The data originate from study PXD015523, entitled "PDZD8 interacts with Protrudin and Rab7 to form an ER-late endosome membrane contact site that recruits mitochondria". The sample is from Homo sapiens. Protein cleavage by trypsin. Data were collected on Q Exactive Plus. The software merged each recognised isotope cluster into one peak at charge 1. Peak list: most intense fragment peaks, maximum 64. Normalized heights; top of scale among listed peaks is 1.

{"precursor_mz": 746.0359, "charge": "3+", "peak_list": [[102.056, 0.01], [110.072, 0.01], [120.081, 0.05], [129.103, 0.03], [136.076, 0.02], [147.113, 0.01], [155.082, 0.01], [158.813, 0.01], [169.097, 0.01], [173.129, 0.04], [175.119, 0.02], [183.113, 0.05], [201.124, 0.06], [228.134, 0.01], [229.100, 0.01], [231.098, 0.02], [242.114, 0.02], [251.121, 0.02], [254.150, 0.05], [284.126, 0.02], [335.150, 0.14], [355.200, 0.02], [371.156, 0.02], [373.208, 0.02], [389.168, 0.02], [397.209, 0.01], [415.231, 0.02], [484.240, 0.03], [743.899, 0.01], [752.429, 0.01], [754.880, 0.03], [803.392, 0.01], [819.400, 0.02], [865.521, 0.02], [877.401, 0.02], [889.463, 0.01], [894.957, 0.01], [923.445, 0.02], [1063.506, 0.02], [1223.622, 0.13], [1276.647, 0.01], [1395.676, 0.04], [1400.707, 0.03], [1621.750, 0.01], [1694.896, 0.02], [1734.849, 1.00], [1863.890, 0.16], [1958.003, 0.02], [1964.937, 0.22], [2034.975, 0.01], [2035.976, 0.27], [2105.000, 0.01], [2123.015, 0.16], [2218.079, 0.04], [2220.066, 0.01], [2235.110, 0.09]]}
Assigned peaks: {"175.119": "y1 +R", "335.150": "y2 +C[+57.0215]", "1223.622": "y9", "1395.676": "y11 +GD", "754.880": "y12²⁺ +L", "819.400": "y13²⁺ +E", "1734.849": "y14 +P", "1863.890": "y15 +E", "1964.937": "y16 +T", "2035.976": "y17 +A", "2123.015": "y18 +S", "201.124": "b2 +LS", "373.208": "b4 +AT", "923.445": "y15-H2O²⁺", "2105.000": "y18-H2O", "183.113": "b2-H2O", "254.150": "b3-H2O", "355.200": "b4-H2O", "484.240": "b5-H2O", "173.129": "a2", "231.098": "TE internal", "389.168": "SATE internal", "397.209": "PELG internal", "102.056": "immonium E", "136.076": "immonium Y"}
Top hit: LSATEPELGDYRELVLDC[+57.0215]R [99%]
Mods: carbamidomethylation on C18
Molecular formula: C95H154N26O34S
Calculated mass: 2235.0841 Da
Share of listed intensity explained: 80%
Bonds covered: 11 of 18
Protein's organism: Homo sapiens
Residues whose order the peaks leave open: G9-D10, Y11-D17